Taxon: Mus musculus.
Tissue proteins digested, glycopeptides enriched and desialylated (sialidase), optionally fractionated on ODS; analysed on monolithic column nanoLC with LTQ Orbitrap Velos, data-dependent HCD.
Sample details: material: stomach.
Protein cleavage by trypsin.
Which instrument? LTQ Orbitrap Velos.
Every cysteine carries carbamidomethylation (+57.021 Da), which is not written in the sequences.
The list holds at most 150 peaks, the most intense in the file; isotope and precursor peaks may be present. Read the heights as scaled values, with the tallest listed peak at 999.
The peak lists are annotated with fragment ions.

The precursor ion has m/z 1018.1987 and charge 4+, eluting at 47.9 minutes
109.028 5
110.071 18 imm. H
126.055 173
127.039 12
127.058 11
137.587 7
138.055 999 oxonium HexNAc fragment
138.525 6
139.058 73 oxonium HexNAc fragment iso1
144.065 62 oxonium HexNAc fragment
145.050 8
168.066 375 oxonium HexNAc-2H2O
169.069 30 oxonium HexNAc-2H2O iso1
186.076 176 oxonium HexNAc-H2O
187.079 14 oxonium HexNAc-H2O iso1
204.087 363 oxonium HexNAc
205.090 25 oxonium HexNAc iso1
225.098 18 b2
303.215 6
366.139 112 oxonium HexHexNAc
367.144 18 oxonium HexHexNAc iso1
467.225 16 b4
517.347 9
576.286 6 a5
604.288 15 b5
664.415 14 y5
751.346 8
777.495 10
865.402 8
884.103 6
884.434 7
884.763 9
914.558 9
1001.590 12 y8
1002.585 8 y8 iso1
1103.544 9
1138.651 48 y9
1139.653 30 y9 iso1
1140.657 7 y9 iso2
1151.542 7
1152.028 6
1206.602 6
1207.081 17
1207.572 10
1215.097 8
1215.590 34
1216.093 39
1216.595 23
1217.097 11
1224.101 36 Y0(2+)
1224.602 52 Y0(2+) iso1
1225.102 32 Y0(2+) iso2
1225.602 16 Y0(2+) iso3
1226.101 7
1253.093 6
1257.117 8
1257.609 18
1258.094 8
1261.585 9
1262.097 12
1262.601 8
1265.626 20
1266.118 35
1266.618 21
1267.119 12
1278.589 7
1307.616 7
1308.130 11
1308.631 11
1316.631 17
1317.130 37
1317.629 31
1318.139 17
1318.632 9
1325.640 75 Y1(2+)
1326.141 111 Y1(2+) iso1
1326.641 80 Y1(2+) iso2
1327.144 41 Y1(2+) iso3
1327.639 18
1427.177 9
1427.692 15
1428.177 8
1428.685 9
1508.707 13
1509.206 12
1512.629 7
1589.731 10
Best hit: HSIEHFNN[+1622.5816]NTDHSHLFTLRK
Match confidence: 90%
Theoretical neutral mass: 4068.7707 Da
Intensity explained: 77%
Bond coverage: 6 of 19
Precursor neutral mass: 4068.766 Da
Order taken from the database: H1-S2, I3-E4, F6-D11, S13-L15, F16-K20